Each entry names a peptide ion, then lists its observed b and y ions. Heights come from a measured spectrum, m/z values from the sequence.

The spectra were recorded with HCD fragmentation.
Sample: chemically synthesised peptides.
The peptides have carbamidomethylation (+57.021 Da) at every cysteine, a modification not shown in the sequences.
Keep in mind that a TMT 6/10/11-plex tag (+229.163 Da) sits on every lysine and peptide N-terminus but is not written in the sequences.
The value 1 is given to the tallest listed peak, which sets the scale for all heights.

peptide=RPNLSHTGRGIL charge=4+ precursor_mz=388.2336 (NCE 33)
{132.102, 0.33} = y1
{193.639, 0.08} = b1 2+
{245.186, 0.02} = y2
{299.187, 0.09} = b3 2+
{308.692, 0.04} = y6 2+
{312.186, 0.12} = b6 3+
{318.522, 0.03} = y9 3+
{345.868, 0.03} = b7 3+
{364.875, 0.02} = b8 3+
{377.222, 0.27} = y7 2+
{388.888, 0.08} = y11 3+
{399.245, 0.90} = b5 2+
{416.909, 0.22} = b9 3+
{420.738, 0.22} = y8 2+
{435.916, 0.48} = b10 3+
{467.775, 0.26} = b6 2+
{473.611, 0.13} = b11 3+
{477.280, 0.09} = y9 2+
{483.324, 0.01} = b2
{515.330, 0.73} = y5
{518.298, 0.02} = b7 2+
{534.301, 0.14} = y10 2+
{546.809, 0.03} = b8 2+
{597.367, 0.02} = b3
{616.378, 1.00} = y6
{710.451, 0.02} = b4
{753.437, 0.17} = y7
{797.483, 0.07} = b5
{840.469, 0.21} = y8

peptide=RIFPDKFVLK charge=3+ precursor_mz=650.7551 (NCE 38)
{376.276, 0.48} = y1
{386.271, 0.26} = b1
{429.755, 0.18} = b5 2+
{489.360, 0.33} = y2
{499.355, 0.05} = b2
{546.881, 1.00} = y5 2+
{588.428, 0.14} = y3
{604.394, 0.04} = y6 2+
{608.384, 0.10} = b6 2+
{646.424, 0.07} = b3
{652.921, 0.20} = y7 2+
{681.919, 0.15} = b7 2+
{726.455, 0.12} = y8 2+
{731.453, 0.14} = b8 2+
{735.497, 0.09} = y4
{743.477, 0.02} = b4
{782.997, 0.13} = y9 2+
{787.995, 0.11} = b9 2+
{858.503, 0.48} = b5
{1092.755, 0.04} = y5

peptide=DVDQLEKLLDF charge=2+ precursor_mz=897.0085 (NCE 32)
{345.197, 0.24} = b1
{444.266, 0.09} = b2
{559.292, 0.43} = b3
{643.871, 0.30} = b7 2+
{687.351, 0.07} = b4
{700.414, 0.42} = b8 2+
{756.956, 0.38} = b9 2+
{800.435, 0.07} = b5
{814.469, 1.00} = b10 2+
{864.539, 0.08} = y5
{929.478, 0.10} = b6
{993.582, 0.04} = y6
{1106.666, 0.04} = y7
{1234.724, 0.09} = y8
{1448.820, 0.03} = y10

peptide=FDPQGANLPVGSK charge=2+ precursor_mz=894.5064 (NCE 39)
{376.276, 0.15} = y1
{377.239, 0.17} = b1
{463.308, 0.08} = y2
{492.266, 1.00} = b2
{520.329, 0.24} = y3
{589.318, 0.02} = b3
{619.398, 0.04} = y4
{716.450, 0.47} = y5
{774.398, 0.05} = b5
{829.534, 0.05} = y6
{845.435, 0.05} = b6
{943.577, 0.03} = y7
{959.478, 0.13} = b7
{1014.615, 0.01} = y8
{1071.636, 0.03} = y9
{1072.562, 0.05} = b8
{1296.747, 0.05} = y11

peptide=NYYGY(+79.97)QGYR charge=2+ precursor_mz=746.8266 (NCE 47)
{175.119, 0.82} = y1
{338.182, 0.18} = y2
{344.213, 1.00} = b1
{395.204, 0.16} = y3
{507.276, 0.52} = b2
{523.262, 0.06} = y4
{670.340, 0.24} = b3
{727.361, 0.42} = b4
{766.292, 0.02} = y5
{823.313, 0.05} = y6
{970.391, 0.05} = b5
{986.377, 0.02} = y7
{1149.440, 0.02} = y8

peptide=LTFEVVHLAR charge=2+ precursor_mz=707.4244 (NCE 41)
{175.119, 0.76} = y1
{246.156, 0.08} = y2
{343.254, 0.54} = b1
{359.240, 0.08} = y3
{444.302, 0.28} = b2
{496.299, 0.19} = y4
{528.308, 0.19} = b7 2+
{591.370, 0.10} = b3
{595.367, 0.07} = y5
{694.436, 0.22} = y6
{720.413, 1.00} = b4
{819.481, 0.99} = b5
{823.478, 0.10} = y7
{918.550, 0.84} = b6
{970.547, 0.22} = y8
{1055.609, 0.10} = b7
{1071.595, 0.50} = y9
{1168.693, 0.06} = b8

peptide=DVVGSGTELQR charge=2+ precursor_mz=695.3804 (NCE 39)
{175.119, 0.64} = y1
{303.178, 0.05} = y2
{345.197, 1.00} = b1
{416.262, 0.60} = y3
{444.266, 0.56} = b2
{543.334, 0.41} = b3
{600.355, 0.20} = b4
{646.352, 0.05} = y5
{687.387, 0.15} = b5
{703.373, 0.09} = y6
{744.409, 0.15} = b6
{790.405, 0.09} = y7
{845.457, 0.23} = b7
{847.427, 0.36} = y8
{946.495, 0.49} = y9
{974.499, 0.47} = b8
{1045.564, 0.53} = y10
{1087.583, 0.11} = b9
{1215.642, 0.11} = b10